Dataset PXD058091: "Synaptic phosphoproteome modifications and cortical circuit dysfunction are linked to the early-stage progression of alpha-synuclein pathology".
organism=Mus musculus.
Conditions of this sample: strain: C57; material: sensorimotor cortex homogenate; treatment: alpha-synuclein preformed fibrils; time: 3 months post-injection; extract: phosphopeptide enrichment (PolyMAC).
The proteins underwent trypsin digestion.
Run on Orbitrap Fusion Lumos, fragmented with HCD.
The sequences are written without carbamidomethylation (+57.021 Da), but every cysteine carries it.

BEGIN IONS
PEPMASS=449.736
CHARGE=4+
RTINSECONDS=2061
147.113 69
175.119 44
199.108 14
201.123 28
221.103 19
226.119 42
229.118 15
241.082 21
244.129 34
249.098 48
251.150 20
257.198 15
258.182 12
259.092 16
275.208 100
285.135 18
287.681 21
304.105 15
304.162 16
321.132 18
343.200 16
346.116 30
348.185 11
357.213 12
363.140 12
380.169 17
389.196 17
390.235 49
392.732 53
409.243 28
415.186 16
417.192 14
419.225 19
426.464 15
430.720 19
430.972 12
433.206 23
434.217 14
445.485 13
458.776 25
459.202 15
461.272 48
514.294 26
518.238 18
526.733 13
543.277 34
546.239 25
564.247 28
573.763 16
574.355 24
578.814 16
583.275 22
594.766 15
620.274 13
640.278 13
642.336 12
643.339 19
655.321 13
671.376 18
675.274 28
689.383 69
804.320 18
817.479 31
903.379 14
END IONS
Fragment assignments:
  147.113 y1 +K
  275.208 y2 +K
  390.235 y3 +D
  461.272 y4 +A
  574.355 y5 +L
  287.681 y5++
  689.383 y6 +D
  817.479 y7 +K
  409.243 y7++
  458.776 y8++ +V
  380.169 b3 +NQH
  257.198 y2-H2O
  258.182 y2-NH3
  671.376 y6-H2O
  514.294 y9-H2O++
  578.814 y10-H2O++
  643.339 y11-H2O++
  363.140 b3-NH3
  343.200 internal-VKD
  357.213 internal-EVK
Peptide candidates:
1. NQHLEEEVKDLADKK, probability 0.99
Matched intensity: 41%
Bonds covered: 9 of 14
Source protein: Serine/threonine-protein kinase MRCK alpha (Cdc42bpa, Q3UU96)
Residues: 797-811
Species: Mus musculus
Measured neutral mass: 1794.915 Da